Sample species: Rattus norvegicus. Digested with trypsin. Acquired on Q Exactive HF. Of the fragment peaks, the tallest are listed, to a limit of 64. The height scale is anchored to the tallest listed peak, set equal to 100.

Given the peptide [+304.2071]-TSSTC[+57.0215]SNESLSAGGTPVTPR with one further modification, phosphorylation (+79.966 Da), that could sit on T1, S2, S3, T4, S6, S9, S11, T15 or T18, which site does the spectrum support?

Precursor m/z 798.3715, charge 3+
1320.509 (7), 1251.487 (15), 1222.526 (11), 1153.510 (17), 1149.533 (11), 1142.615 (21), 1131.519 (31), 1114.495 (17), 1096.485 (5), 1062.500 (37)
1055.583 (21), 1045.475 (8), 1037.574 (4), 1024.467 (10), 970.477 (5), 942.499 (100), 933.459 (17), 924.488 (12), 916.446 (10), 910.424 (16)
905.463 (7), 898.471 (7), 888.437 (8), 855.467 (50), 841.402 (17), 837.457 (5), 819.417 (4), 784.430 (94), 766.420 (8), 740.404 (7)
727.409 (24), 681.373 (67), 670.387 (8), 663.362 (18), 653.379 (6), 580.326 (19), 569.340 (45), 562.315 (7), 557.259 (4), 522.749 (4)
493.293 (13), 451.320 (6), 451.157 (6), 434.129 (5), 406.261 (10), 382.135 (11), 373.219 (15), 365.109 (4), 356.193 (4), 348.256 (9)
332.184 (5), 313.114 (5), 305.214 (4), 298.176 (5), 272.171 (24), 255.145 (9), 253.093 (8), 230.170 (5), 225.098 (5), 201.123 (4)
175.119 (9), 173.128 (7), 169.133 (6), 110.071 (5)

Site: S6. Peptide: [+304.2071]-TSSTC[+57.0215]S[+79.9663]NESLSAGGTPVTPR. It is S6, and not T4, that fits b4 at 681.373 and b5 at 841.402. What is seen for b3 at 580.326, b4 at 681.373 and b5 at 841.402 fits S6 and does not fit S3. Looking at y12 at 1142.615 and b8 at 1251.487, the match is with S6, not with S9.

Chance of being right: 98%
Peak annotations: 173.128 int. SL-CO; 175.119 y1; 201.123 int. SL; 255.145 y2-NH3; 272.171 y2; 298.176 int. TPV; 305.214 whole tag; 356.193 y3-NH3; 373.219 y3; 406.261 b1; 493.293 b2; 562.315 b3-H2O; 569.340 y5; 580.326 b3; 653.379 a4; 663.362 b4-H2O; 670.387 y6; 681.373 b4; 727.409 y7; 766.420 y8-H2O; 784.430 y8; 837.457 y9-H2O; 841.402 b5; 855.467 y9; 910.424 b6-H3PO4; 924.488 y10-H2O; 942.499 y10; 1024.467 b7-H3PO4; 1037.574 y11-H2O; 1055.583 y11; 1142.615 y12; 1153.510 b8-H3PO4; 1251.487 b8; 1320.509 b9-H2O